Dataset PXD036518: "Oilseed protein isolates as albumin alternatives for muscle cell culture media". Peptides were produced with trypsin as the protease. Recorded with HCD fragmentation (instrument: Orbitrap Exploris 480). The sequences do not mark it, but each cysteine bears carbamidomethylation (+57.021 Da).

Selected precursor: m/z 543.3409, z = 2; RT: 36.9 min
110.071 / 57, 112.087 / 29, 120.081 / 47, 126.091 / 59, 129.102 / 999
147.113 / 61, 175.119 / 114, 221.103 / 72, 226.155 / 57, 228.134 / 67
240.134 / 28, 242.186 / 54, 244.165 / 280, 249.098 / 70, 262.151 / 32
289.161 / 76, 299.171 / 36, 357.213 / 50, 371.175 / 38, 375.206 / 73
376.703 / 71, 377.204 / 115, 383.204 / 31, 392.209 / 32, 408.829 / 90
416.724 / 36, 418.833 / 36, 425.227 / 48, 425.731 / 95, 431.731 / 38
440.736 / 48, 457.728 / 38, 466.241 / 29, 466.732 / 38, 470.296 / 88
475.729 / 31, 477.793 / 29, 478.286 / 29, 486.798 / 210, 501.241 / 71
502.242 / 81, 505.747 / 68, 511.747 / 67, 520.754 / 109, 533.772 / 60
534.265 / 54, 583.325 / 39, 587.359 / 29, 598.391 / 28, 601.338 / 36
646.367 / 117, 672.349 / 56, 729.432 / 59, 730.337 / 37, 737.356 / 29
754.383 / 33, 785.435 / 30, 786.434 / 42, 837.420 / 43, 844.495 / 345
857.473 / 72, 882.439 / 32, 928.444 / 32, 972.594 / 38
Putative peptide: IKGTVVLMPK, 0.99
Mods: none
Monoisotopic mass: 1084.6678 Da
Bond coverage: 7 of 9
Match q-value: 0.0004
Measured neutral mass: 1084.667 Da
Residues the ladder does not order: G3-V5
Assignments:
y1-H2O: 129.102
y1: 147.113
y2-H2O: 226.155
b2: 242.186
y2: 244.165
internal-GTVV: 357.213
y3: 375.206
y9-H2O 2+: 477.793
y9-NH3 2+: 478.286
y9 2+: 486.798
y5: 587.359
b6: 598.391
y8: 844.495
y9: 972.594